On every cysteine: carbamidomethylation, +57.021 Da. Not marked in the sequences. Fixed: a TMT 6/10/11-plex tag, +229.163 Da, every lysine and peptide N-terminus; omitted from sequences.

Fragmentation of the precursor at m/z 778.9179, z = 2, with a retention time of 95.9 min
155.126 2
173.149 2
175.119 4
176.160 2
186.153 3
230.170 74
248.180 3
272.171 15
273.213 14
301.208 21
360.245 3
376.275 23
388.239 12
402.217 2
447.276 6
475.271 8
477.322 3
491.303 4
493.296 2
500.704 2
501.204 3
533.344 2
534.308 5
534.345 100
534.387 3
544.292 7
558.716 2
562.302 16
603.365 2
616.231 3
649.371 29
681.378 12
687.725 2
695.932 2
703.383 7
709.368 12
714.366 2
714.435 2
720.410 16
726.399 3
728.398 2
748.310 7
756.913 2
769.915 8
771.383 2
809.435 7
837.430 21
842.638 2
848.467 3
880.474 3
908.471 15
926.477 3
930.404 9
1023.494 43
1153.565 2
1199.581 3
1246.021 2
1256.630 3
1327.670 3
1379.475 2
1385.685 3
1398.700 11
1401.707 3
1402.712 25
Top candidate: ASSSFQAN[Deamidated]GTK - 0.99
Chemical formula: C61[13C]8H111N15[15N]2O23
Calculated monoisotopic mass: 1555.8248 Da
Cleavages seen: 10 of 10
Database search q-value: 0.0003
Protein match: Napsin-A (NAPSA, O96009)
Order not fixed by the main ion series: none
Identified fragments:
y_1+: 376.275
y_2+: 477.322
y_3+: 534.345
y_4+: 649.371
y_5+: 720.410
y_6+: 848.467
y_10+: 1256.630
b_1+: 301.208
b_2+: 388.239
b_3+: 475.271
b_4+: 562.302
b_5+: 709.368
b_6+: 837.430
b_7+: 908.471
b_8+: 1023.494
y_5-NH3+: 703.383
b_4-H2O+: 544.292
a_1+: 273.213
a_2+: 360.245
a_3+: 447.276
a_4+: 534.308
a_5+: 681.378
a_6+: 809.435
a_7+: 880.474
p-H2O++: 769.915
intact tag: 230.170

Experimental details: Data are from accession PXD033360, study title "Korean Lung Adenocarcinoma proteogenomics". In terms of species, the sample is from Homo sapiens. Proteins were subjected to digestion with trypsin. Mass spectrometer: Q Exactive. Fragmentation method: HCD.